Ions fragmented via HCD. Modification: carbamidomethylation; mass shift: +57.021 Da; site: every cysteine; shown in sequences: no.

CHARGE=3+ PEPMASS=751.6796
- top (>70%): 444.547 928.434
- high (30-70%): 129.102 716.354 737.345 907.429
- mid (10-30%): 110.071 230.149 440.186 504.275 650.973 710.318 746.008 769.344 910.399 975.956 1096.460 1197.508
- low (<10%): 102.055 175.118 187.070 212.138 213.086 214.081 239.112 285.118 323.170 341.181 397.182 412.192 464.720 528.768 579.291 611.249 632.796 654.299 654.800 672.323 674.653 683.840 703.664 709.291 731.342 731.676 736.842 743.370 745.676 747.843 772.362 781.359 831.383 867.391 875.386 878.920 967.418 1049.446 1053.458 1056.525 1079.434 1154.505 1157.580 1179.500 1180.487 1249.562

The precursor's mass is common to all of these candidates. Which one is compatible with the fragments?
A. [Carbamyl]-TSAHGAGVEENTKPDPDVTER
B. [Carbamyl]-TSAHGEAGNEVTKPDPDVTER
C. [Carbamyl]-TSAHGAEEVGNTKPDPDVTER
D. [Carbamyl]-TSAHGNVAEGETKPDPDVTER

D: [Carbamyl]-TSAHGNVAEGETKPDPDVTER.

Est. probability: 90%
Fragment ions: y1 at 175.118; y4 at 504.275; y6 at 716.354; y7 at 831.383; y8 at 928.434; y8++ at 464.720; y9 at 1056.525; y9++ at 528.768; y10 at 1157.580; y10++ at 579.291; y12++ at 672.323; y13++ at 736.842; y14++ at 772.362; y16++ at 878.920; y17++ at 907.429; y18++ at 975.956; y18+++ at 650.973; y19+++ at 674.653; y20+++ at 703.664; b4 at 440.186; b6 at 611.249; b7 at 710.318; b8 at 781.359; b9 at 910.399; b10 at 967.418; b11 at 1096.460; b12 at 1197.508; b15++ at 769.344; b17++ at 875.386; b2-H2O at 214.081; b3-H2O at 285.118; b11-NH3 at 1079.434; b12-H2O at 1179.500; b12-NH3 at 1180.487; b13-H2O++ at 654.299; a4 at 412.192; precursor-H2O+++ at 745.676; precursor-NH3+++ at 746.008; int EG at 187.070; int TK-H2O at 212.138; int PD at 213.086; int TK at 230.149; int KPD at 341.181; imm(E) at 102.055; imm(H) at 110.071; b13-H2O++ isotope at 654.800